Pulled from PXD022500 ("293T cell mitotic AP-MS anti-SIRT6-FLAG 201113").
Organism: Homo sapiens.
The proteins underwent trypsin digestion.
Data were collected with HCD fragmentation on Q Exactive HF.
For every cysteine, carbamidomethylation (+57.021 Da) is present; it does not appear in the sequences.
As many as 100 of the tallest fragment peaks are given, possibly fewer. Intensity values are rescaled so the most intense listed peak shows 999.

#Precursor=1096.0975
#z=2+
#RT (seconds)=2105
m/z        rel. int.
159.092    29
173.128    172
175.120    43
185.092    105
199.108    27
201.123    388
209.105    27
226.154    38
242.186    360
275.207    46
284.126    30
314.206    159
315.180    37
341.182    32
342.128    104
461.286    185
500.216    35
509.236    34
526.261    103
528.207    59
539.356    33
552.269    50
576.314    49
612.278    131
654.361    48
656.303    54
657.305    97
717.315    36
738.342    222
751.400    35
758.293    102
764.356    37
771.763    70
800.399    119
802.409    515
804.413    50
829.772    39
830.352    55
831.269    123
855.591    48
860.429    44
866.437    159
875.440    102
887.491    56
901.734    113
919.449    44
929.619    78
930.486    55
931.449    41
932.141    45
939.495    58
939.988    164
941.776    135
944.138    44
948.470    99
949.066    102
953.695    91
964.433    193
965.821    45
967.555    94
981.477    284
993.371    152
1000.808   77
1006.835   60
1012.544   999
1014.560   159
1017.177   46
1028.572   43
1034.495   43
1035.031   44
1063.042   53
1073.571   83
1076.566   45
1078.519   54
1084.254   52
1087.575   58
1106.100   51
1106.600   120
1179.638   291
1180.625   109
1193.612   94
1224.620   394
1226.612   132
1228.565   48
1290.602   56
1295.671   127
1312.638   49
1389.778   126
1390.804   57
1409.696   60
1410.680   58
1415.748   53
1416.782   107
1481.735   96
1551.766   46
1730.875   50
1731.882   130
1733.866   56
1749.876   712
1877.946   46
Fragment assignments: 159.092 immonium W, 173.128 a2, 199.108 internal-PT, 201.123 b2, 226.154 internal-KP, 242.186 internal-LK, 275.207 y2, 284.126 internal-APD, 314.206 b3, 315.180 internal-WK, 341.182 internal-PTAA, 342.128 internal-PED, 461.286 y3, 526.261 internal-PTAANA, 528.207 internal-PEDW, 539.356 b5, 552.269 internal-PLPED, 576.314 y4, 656.303 internal-PEDWK, 738.342 internal-PLPEDW, 802.409 y6, 866.437 y16-H2O^2, 875.440 y16^2, 930.486 y17-H2O^2, 939.495 y17^2, 967.555 b10, 1012.544 y8, 1087.575 precursor-NH3^2, 1179.638 b12, 1224.620 y10, 1295.671 y11, 1389.778 b14, 1409.696 y12, 1551.766 y14, 1730.875 b17, 1731.882 y16-H2O, 1749.876 y16, 1877.946 y17
Assignment: SLLKPTAANAPDPLPEDWKK
How sure: 99%
Formula: C100H159N25O30
Calculated mass: 2190.1685 Da
Mass error: +5.5 ppm
Matched intensity: 56%
Bonds covered: 13 of 19
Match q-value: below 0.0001
From protein: Serine/threonine-protein kinase LMTK2 (LMTK2, Q8IWU2)
Species: Homo sapiens
Observed mass: 2190.180 Da